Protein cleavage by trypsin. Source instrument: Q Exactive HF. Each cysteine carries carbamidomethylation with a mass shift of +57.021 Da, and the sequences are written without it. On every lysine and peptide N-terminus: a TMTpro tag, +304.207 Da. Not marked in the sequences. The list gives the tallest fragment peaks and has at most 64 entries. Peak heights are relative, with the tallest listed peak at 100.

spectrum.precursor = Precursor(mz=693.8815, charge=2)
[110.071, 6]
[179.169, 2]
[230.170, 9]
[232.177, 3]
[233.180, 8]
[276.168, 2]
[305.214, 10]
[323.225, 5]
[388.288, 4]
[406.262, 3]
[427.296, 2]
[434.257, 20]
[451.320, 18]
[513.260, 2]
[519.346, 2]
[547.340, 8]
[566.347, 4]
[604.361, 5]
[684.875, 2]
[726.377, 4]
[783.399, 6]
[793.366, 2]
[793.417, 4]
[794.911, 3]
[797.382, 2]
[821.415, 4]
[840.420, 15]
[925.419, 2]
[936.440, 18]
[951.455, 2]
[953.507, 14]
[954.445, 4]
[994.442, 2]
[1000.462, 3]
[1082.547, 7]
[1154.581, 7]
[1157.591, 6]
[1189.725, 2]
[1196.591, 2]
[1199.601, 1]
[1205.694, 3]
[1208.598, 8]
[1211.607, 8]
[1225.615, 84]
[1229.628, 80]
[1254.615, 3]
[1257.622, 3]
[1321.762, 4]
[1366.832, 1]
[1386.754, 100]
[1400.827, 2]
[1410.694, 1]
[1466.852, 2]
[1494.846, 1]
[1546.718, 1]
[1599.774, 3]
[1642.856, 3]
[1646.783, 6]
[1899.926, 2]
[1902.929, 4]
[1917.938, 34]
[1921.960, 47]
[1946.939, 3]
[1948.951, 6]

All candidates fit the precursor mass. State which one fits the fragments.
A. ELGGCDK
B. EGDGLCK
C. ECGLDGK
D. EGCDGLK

A.

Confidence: secure
Annotation: 1386.75 is precursor, 434.26 is b1, 451.32 is y1, 936.44 is b6, 840.42 is y5, 953.51 is y6, 305.21 is tag ion, 547.34 is b2, 783.40 is y4, 604.36 is b3, 726.38 is y3, 566.35 is y2, 793.42 is a5, 821.42 is b5, 406.26 is a1, 519.35 is a2, 684.88 is precursor-H2O++